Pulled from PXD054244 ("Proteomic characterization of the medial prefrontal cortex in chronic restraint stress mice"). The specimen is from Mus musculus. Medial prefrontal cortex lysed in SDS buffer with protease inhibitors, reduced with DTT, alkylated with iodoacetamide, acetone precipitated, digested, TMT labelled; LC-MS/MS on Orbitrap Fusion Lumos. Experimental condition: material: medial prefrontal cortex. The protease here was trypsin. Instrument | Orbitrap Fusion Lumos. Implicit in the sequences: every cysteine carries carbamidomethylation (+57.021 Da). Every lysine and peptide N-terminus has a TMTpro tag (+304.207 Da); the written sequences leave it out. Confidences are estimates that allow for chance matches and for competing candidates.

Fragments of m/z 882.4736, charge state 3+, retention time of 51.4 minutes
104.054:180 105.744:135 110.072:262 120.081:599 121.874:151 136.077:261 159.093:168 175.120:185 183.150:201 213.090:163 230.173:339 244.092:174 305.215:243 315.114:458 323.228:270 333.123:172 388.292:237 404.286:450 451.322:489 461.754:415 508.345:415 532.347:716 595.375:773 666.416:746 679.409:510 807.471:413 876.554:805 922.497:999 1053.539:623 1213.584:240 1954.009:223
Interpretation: VQFQDMCATIGVDPLASGK
Est. probability: 99%
PTMs: only the fixed ones
Molecular formula: C103[13C]14H191N25[15N]4O35S2
Mass error: +5.3 ppm
Share of listed intensity explained: 76%
Bond coverage: 12 of 18
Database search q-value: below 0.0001
Interpreted peaks:
451.322	y1
508.345	y2
595.375	y3
666.416	y4
876.554	y6
404.286	b1
532.347	b2
679.409	b3
807.471	b4
922.497	b5
1053.539	b6
1213.584	b7
213.090	DP internal
244.092	QD internal
315.114	CAT-H2O internal
333.123	CAT internal
104.054	M immonium
120.081	F immonium
305.215	cleaved tag